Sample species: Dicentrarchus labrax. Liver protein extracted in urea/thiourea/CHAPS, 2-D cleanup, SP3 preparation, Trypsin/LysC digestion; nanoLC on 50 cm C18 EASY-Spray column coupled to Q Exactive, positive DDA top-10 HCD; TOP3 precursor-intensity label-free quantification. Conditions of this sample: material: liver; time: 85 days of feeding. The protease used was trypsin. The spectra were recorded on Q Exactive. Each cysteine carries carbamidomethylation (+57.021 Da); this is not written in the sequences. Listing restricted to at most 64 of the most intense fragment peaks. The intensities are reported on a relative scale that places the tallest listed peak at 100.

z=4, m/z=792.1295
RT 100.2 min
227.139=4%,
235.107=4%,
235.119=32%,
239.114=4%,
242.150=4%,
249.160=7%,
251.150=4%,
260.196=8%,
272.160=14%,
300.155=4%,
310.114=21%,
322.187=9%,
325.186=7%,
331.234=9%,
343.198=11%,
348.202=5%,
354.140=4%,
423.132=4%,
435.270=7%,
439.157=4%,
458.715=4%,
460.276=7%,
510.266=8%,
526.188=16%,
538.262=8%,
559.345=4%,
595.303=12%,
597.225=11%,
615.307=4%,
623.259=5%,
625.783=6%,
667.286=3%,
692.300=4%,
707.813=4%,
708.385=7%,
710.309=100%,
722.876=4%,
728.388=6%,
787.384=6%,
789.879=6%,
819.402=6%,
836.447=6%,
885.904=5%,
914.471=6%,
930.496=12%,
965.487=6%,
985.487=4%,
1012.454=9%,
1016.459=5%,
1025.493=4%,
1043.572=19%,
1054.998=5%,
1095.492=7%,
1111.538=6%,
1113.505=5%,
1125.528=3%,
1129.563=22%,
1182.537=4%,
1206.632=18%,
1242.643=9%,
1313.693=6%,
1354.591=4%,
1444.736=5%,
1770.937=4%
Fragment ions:
260.196 y(2)+
331.234 y(3)+
460.276 y(4)+
559.345 y(5)+
930.496 y(8)+
1043.572 y(9)+
1206.632 y(10)+
1444.736 y(12)+
722.876 y(12)++
1054.998 y(17)++
1111.538 y(18)++
819.402 y(20)+++
272.160 b(3)+
538.262 b(5)+
710.309 b(7)+
595.303 y(10)-NH3++
692.300 b(7)-H2O+
510.266 a(5)+
235.119 internal-PH
239.114 internal-TH
251.150 internal-HL
300.155 internal-VEA
310.114 internal-HGD
348.202 internal-PHL
354.140 internal-SEH
423.132 internal-CDF
439.157 internal-EHGD
623.259 internal-PHLCD
Top hit: LASEHGDPHLCDFLETHYLNEQVEAIK, confident, 99%
Modifications: only the fixed ones
Elemental formula: C139H209N37O46S
Backbone bonds with an ion: 13 of 26
Order taken from the database: L1-S3, E4-H5, G6-D7, P8-H9, C11-E15, T16-H17, N20-Q22, I26-K27